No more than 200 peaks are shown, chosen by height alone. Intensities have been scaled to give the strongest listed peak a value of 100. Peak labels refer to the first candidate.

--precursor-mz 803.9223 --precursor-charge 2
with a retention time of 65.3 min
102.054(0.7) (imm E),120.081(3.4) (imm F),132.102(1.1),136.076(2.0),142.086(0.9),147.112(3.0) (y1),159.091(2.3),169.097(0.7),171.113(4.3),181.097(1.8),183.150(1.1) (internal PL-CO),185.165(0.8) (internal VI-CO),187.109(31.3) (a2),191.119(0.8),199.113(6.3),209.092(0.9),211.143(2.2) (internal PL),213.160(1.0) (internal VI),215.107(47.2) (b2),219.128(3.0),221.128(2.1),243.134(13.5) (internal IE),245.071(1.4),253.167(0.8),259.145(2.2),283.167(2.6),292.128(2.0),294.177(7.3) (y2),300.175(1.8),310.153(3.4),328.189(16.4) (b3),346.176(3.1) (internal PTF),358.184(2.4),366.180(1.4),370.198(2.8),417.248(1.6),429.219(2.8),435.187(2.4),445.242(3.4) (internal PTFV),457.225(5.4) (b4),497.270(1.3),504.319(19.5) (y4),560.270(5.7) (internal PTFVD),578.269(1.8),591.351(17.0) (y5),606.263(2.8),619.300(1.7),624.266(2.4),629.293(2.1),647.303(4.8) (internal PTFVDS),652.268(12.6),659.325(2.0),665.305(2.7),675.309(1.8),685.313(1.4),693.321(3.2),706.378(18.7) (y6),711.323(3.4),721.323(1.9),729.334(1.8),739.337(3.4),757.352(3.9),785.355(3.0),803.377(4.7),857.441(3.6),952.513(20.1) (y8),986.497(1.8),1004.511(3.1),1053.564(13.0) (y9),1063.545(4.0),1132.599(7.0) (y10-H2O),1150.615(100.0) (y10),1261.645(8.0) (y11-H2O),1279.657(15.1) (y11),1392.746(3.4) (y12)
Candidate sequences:
- DVIEPTFVDSPLFK | almost certain
Precursor mass error: +0.6 ppm | Explained intensity: 75% | Backbone bonds with an ion: 10 of 13 | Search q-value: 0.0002 | Neutral mass: 1605.830 Da

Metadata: Protein digestion was performed with trypsin.